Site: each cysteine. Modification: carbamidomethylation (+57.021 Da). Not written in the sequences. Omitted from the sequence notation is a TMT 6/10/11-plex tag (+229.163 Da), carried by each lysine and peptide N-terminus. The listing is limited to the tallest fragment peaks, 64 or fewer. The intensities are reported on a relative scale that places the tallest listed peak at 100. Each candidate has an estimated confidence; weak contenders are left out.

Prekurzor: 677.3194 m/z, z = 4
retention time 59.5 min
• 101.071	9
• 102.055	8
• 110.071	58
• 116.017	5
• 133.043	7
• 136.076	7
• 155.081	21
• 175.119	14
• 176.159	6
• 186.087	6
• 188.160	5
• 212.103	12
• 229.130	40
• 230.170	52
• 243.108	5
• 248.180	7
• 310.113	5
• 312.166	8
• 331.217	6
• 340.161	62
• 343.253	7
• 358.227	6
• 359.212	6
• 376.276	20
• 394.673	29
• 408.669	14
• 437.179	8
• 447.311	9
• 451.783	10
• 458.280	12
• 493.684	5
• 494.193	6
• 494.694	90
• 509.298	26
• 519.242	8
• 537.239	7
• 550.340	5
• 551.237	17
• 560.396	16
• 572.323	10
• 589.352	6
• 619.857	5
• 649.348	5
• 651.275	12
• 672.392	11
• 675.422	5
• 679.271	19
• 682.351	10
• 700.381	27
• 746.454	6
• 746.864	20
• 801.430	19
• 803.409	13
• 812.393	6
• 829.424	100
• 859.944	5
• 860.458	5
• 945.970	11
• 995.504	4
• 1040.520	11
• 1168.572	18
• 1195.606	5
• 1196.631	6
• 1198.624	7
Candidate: ECCHGDLLECADDRADLAK
Assignment confidence: 99%
Mods: only the fixed ones | Formula: C104[13C]8H182N30[15N]2O39S3 | Calculated mass: 2705.2613 Da | Precursor error: -4.7 ppm | Intensity explained: 47% | Bonds covered: 16 of 18 | Residues whose order the peaks leave open: C10-D12
Annotated peaks:
102.06: imm(E)
110.07: imm(H)
133.04: imm(C(cam))
230.17: tag ion
310.11: HGD internal
331.22: a1
359.21: b1
376.28: y1
408.67: b4^2
437.18: b5^2
447.31: y2
451.78: y6^2
494.69: b6^2
509.30: y7^2
519.24: b2
551.24: b7^2
560.40: y3
651.28: a3
675.42: y4
679.27: b3
682.35: y10^2
746.45: y5
746.86: y11^2
803.41: y12^2
859.94: y13^2
945.97: y15^2

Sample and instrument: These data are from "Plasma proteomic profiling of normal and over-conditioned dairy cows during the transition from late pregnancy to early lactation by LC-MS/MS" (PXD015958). organism=Bos taurus. Digested with trypsin. Data were collected on Q Exactive Plus.